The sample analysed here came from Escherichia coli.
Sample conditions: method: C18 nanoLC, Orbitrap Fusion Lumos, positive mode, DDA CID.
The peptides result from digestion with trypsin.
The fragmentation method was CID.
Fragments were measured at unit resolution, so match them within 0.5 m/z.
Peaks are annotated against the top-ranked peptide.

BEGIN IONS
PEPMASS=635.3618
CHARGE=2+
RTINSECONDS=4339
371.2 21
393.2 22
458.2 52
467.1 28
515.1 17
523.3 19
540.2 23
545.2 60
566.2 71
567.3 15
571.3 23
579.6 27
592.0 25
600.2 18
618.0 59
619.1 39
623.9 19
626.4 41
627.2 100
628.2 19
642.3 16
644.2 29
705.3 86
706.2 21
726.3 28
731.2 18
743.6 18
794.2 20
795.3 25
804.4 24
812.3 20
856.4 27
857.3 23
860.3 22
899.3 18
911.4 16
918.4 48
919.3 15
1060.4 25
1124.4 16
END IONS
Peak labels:
| m/z | ion |
|---|---|
| 371.2 | y3 +PVR |
| 458.2 | y4 +S |
| 571.3 | y5 +L |
| 642.3 | y6 +A |
| 856.4 | y8 +TL |
| 515.1 | b5 |
| 812.3 | b8 +LAL |
| 899.3 | b9 +S |
| 795.3 | b8-NH3 |
| 626.4 | precursor-H2O 2+ |
| 627.2 | precursor-NH3 2+ |
Best candidate: NEGITLALSPVR [99%]
Chemical formula: C55H96N16O18 | Calculated monoisotopic mass: 1268.7089 Da | Precursor mass error: +0.2 ppm | Intensity explained: 30% | Protein: Aminodeoxychorismate lyase (pabC, P28305) | Measured neutral mass: 1268.709 Da